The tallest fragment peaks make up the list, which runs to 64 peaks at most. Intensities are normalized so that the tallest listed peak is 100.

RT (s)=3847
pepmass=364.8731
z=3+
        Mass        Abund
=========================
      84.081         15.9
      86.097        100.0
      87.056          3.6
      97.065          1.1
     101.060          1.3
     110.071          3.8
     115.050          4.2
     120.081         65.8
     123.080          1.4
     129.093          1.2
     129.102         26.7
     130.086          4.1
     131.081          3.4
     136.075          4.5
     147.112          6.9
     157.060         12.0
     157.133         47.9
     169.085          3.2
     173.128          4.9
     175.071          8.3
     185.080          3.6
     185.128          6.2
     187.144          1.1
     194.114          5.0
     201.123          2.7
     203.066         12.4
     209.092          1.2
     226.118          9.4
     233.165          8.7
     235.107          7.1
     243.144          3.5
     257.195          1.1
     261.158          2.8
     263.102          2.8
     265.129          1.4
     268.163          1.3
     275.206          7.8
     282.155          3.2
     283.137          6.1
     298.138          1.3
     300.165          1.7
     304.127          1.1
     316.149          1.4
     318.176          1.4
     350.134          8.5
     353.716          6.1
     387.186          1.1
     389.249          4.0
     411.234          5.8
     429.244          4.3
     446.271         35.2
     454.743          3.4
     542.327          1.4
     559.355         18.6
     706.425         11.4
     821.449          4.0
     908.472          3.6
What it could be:
#1 ALSDFLGNKK | leaning, 70%
#2 ALSDFIGNKK | doubtful, 30%
The I/L forms fit the peaks equally well.
Precursor neutral mass: 1091.597 Da
Annotated peaks (best match):
mz,ion
147.112,y1
275.206,y2
389.249,y3
446.271,y4
559.355,y5
706.425,y6
353.716,y6++
821.449,y7
454.743,y8++
185.128,b2
387.186,b4
129.102,y1-H2O
130.086,y1-NH3
257.195,y2-H2O
429.244,y4-NH3
542.327,y5-NH3
157.133,a2
173.128,internal LS-CO
175.071,internal SD-CO
201.123,internal LS
203.066,internal SD
233.165,internal FL-CO
235.107,internal DF-CO
243.144,internal NK
261.158,internal FL
263.102,internal DF
298.138,internal LSD-H2O
300.165,internal GNK
316.149,internal LSD
350.134,internal SDF
84.081,imm. K-NH3
86.097,imm. L/I
87.056,imm. N
120.081,imm. F

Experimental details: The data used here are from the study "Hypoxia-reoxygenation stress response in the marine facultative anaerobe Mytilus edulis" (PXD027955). The sample comes from Mytilus edulis. Sample conditions: material: digestive gland mitochondria; extract: phosphoprotein enrichment; treatment: hypoxia-reoxygenation (10 min anoxia, 15 min reoxygenation). Digestion was done with trypsin. The instrument in this experiment was Q Exactive.